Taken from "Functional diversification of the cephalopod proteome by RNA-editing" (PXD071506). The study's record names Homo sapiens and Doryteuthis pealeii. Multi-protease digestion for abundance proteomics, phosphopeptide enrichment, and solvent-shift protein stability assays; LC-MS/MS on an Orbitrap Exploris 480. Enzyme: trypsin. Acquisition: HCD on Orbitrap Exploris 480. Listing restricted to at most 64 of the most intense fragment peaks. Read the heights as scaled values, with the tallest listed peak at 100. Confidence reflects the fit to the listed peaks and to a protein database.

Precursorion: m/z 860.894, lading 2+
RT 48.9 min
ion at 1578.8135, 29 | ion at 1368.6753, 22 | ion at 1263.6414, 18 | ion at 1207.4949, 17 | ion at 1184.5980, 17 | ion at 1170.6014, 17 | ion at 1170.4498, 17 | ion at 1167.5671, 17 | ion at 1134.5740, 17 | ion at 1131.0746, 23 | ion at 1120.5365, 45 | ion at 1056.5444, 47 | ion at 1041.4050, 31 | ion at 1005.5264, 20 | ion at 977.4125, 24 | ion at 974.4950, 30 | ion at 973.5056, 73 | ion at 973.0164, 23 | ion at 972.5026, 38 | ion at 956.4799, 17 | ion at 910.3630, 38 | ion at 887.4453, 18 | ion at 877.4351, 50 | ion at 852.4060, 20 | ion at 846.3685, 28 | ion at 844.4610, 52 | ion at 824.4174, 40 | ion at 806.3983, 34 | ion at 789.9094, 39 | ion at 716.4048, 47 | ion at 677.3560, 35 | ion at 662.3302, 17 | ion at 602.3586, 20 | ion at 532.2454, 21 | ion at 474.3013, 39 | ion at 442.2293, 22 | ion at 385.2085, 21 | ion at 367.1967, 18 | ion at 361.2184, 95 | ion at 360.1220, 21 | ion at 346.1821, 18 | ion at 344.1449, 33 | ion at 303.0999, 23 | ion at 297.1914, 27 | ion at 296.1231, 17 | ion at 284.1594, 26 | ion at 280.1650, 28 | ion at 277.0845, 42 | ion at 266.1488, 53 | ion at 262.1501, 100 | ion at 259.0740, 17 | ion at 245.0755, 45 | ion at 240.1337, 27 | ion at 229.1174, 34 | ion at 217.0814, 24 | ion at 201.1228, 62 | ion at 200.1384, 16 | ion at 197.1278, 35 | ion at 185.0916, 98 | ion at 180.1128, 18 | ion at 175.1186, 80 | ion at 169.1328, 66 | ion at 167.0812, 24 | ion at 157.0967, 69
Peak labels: y1 at 175.1186, y2 at 262.1501, y3 at 361.2184, y4 at 474.3013, y5 at 602.3586, y6 at 716.4048, y7 at 844.4610, y8 at 973.5056, y9 at 1120.5365, b2 at 229.1174, b3 at 344.1449, y8-NH3 at 956.4799, y9-CH4SO at 1056.5444, y10-CH4SO at 1184.5980, a2 at 201.1228
Best hit: DLDEQM[+15.9949]EQNQIVSR
ID confidence: 99%
Close rivals: none close
Molecular formula: C68H113N21O29S; Monoisotopic mass: 1719.7734 Da; Matched intensity: 35%; Cleavages seen: 11 of 13; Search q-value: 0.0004; Protein match: Non-muscle myosin II heavy chain (Q8SWQ7); Residues: 1907-1920; Order not shown by the fragments: D1-L2, E4-Q5